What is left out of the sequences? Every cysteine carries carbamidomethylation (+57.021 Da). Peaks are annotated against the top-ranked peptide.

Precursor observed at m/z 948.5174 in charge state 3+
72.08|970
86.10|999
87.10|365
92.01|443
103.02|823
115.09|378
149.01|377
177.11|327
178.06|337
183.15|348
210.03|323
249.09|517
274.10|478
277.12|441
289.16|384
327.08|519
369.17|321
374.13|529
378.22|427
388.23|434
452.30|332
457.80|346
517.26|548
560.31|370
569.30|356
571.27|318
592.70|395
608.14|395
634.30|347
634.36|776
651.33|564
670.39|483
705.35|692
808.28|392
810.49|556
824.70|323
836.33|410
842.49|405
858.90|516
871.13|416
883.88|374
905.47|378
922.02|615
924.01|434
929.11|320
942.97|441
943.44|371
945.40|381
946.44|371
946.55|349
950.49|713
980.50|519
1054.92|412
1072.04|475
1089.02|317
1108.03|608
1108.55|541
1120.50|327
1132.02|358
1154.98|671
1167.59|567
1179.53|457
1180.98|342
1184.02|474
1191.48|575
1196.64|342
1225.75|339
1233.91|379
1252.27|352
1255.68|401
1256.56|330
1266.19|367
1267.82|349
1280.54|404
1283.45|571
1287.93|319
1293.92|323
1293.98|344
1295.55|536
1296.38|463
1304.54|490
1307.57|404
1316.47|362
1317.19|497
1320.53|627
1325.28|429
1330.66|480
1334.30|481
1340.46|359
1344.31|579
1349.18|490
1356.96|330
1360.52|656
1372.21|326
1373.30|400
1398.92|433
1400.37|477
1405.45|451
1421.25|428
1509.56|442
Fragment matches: 289.16 [y2 +NR]; 388.23 [y3 +V]; 705.35 [y6 +TSE]; 905.47 [y8 +TV]; 72.08 [Imm-V]; 86.10 [Imm-L/I]
Best candidate: ISAPLTKVDEIVVLSGDNSTVTSEVNR
Estimated probability: 60%
Observed mass: 2842.530 Da

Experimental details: Sample origin: Sus scrofa domesticus. The sample: strain: Large White x Landrace crossbred sows; time: day 6 after onset of estrus or insemination; method: Agilent 6550 Q-TOF, reversed-phase C18, positive ESI, auto MS/MS. The protease used was trypsin. The data were collected using CID fragmentation.